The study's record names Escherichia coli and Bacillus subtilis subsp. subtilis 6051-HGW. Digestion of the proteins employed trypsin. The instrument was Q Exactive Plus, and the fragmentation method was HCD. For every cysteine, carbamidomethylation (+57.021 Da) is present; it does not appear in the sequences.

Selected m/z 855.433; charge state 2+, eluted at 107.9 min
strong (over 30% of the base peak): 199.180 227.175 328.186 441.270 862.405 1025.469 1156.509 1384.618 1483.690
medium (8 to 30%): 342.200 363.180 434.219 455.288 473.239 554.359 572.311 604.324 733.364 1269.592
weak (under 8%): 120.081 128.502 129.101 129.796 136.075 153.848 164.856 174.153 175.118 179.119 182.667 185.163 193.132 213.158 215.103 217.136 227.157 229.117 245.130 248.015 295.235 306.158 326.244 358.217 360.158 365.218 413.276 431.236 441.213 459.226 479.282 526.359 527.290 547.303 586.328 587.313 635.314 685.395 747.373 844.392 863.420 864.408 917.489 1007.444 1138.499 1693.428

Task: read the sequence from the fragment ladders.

Precursor neutral mass is 1708.851 Da (m/z 855.433, charge state 2+).

The y-ion series, read from the C-terminus, with a start of 19.018 (water plus a proton):
y1 175.118: +156.100 = R
y2 306.158: +131.040 = M
y3 363.180: +57.022 = G
y4 434.219: +71.039 = A
y5 547.303: +113.084 = L/I
y6 604.324: +57.021 = G
y7 733.364: +129.040 = E
y8 862.405: +129.041 = E
y9 1025.469: +163.064 = Y
y10 1156.509: +131.040 = M
y11 1269.592: +113.083 = L/I
y12 1384.618: +115.026 = D
y13 1483.690: +99.072 = V
Between the last y ion and the whole peptide (MH+): 226.17 = a gap consistent with L/I + L/I

b ions in order from the N-terminus, measured from a proton (1.007):
b2 227.175: +226.168 = a gap consistent with L/I + L/I
b3 326.244: +99.069 = V
b4 441.270: +115.026 = D
b5 554.359: +113.089 = L/I
b6 685.395: +131.036 = M

Together the steps give [226.168]VDLMYEEGLAGMR, with each open stretch written as its mass. Each L may be isoleucine.

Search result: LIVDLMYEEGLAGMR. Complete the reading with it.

226.168 Da is LI, whose residues add up to 226.168.
Calculated mass 1708.853 Da; observed 1708.851 Da.

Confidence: 0.99
Peak assignments:
136.075 Y immonium
175.118 y1
185.163 internal IV-CO
199.180 a2
213.158 internal IV
215.103 internal VD
217.136 internal LM-CO
227.175 b2
229.117 internal DL
245.130 internal LM
306.158 y2
326.244 b3
328.186 internal IVD
360.158 internal DLM
363.180 y3
413.276 a4
434.219 y4
441.270 b4
459.226 internal VDLM
526.359 a5
547.303 y5
554.359 b5
604.324 y6
685.395 b6
733.364 y7
844.392 y8-H2O
862.405 y8
1025.469 y9
1138.499 y10-H2O
1156.509 y10
1269.592 y11
1384.618 y12
1483.690 y13